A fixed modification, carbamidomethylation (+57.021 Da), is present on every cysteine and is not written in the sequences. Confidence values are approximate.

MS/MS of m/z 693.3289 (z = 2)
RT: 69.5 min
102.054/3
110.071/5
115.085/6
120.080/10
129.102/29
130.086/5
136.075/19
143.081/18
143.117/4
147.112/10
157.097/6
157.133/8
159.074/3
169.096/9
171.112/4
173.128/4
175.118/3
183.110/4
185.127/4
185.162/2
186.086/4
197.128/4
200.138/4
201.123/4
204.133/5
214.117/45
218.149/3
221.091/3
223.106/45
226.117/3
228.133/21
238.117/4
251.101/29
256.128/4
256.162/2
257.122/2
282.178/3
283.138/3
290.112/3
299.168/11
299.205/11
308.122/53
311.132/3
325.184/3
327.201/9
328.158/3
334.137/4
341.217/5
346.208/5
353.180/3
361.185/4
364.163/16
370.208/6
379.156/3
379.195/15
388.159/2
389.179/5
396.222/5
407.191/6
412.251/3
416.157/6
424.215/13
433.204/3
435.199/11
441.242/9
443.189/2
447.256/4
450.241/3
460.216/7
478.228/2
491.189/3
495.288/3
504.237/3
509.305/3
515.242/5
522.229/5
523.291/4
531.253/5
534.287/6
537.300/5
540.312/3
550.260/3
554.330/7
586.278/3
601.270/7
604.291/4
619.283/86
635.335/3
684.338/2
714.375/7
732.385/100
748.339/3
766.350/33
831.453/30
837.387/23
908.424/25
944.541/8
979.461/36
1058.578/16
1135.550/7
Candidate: SYGVAAAFPSACGK
Reliability: 0.99
Runners-up: none
Formula: C61H92N16O19S; Monoisotopic mass: 1384.6445 Da; Intensity explained: 55%; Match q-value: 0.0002; Measured neutral mass: 1384.643 Da; Order not shown by the fragments: S1-Y2
Fragment matches: {"619.28": "y6", "308.12": "b3", "223.11": "a2", "979.46": "y10", "766.35": "y7", "251.10": "b2", "129.10": "y1-H2O", "908.42": "y9", "837.39": "y8", "228.13": "internal GVA", "136.08": "immonium Y", "364.16": "y3", "379.20": "a4", "435.20": "y4", "299.17": "internal GVAA", "147.11": "y1", "120.08": "immonium F", "1135.55": "y12", "460.22": "b5-H2O", "601.27": "y6-H2O", "157.10": "internal GV", "407.19": "b4", "416.16": "internal PSAC", "204.13": "y2", "522.23": "y5", "531.25": "b6-H2O", "389.18": "b4-H2O", "130.09": "y1-NH3", "171.11": "internal VA", "143.12": "internal VA-CO", "238.12": "internal PSA-H2O", "361.19": "internal AAAF", "256.13": "internal PSA", "748.34": "y7-H2O", "221.09": "internal YG", "290.11": "b3-H2O", "159.07": "internal SA", "478.23": "b5"}
Apparently also in the isolation window: AAALNIVPTSTGAAK, charge 2, m/z 692.89; its peaks: b2 143.08, b3 214.12, y2 218.15, b4 327.20, y4 346.21, b5 441.24, y5 447.26, y6 534.29, b6 554.33, y7 635.34, y8 732.39, y9 831.45, y10 944.54, y11 1058.58

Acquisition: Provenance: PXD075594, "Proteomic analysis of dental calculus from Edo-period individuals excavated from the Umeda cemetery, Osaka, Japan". Recorded for this sample: organism: Homo sapiens; material: dental calculus (archaeological). The proteins had been digested by trypsin. Fragmentation: HCD; instrument: Q Exactive Plus.